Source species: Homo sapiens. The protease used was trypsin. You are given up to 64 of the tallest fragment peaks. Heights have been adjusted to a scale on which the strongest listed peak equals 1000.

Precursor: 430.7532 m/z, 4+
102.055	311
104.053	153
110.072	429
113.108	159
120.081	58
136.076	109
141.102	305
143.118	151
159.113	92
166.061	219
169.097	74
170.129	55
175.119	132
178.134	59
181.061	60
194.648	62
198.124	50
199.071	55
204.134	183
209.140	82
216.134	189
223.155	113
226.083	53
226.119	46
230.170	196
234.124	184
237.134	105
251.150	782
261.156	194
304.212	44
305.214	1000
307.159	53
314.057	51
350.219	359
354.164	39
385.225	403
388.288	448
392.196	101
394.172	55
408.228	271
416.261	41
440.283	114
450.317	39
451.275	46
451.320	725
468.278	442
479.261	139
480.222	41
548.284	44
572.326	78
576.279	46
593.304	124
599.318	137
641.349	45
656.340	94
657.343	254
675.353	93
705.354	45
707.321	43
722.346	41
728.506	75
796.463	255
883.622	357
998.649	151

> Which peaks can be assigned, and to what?
102.06 → E immonium
110.07 → H immonium
223.16 → a_2
251.15 → b_2
305.21 → cleaved tag
350.22 → b_3
451.32 → y_1
479.26 → b_4
480.22 → internal HVEN
576.28 → b_5-NH3
593.30 → b_5
722.35 → b_6
883.62 → y_2
998.65 → y_3

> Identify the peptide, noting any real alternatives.
* LHVENEDK(+304.21)K(+304.21) - 0.99

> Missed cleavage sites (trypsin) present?
Yes: after K8 (1 in all).

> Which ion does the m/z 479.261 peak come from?
The ion observed at m/z 479.261 is b_4. It represents the first 4 residues (LHVE), charge 1+.

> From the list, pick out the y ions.
y1, y2 and y3.